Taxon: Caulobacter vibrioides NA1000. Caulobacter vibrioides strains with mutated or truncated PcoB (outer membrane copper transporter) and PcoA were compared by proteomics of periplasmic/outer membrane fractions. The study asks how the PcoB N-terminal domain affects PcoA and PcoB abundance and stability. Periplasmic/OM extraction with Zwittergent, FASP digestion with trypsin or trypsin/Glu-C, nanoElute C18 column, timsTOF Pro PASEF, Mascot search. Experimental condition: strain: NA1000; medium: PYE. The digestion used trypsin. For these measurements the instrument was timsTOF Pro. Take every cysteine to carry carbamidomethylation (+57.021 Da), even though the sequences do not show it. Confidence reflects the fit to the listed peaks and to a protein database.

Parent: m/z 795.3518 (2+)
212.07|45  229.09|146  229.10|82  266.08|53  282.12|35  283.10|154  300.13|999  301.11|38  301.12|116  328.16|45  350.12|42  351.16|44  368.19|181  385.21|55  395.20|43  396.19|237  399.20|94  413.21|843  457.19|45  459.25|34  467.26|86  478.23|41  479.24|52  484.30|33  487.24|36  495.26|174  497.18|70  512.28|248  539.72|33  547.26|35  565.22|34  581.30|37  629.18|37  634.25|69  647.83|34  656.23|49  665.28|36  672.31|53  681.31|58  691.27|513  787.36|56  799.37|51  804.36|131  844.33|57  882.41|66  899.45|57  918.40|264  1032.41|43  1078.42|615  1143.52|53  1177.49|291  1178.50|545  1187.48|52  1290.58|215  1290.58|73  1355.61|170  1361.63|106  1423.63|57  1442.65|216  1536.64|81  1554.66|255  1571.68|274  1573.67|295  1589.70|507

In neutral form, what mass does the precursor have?
Mass (neutral) 1588.689 Da, computed as (m/z − 1.00728) × 2.

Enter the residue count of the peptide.
14 residues.

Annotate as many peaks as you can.
y3 +DSE = 350.12 | y4 +F = 497.18 | y5 +H = 634.25 | y6 +G = 691.27 | y7 +I = 804.36 | y8 +N = 918.40 | y9 +C = 1078.42 | y9 2+ = 539.72 | y10 +V = 1177.49 | y11 +I = 1290.58 | y12 +A = 1361.63 | y12 2+ = 681.31 | b2 +NN = 229.09 | b3 +A = 300.13 | b4 +I = 413.21 | b5 +V = 512.28 | b6 +C = 672.31 | b8 +NI = 899.45 | b10 2+ +GH = 547.26 | b12 +FD = 1355.61 | b13 +S = 1442.65 | b2-NH3 = 212.07 | b3-H2O = 282.12 | b3-NH3 = 283.10 | b4-H2O = 395.20 | b4-NH3 = 396.19 | b5-NH3 = 495.26 | b8-NH3 = 882.41 | p = 1589.70

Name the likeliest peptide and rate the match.
NNAIVCNIGHFDSE, almost certain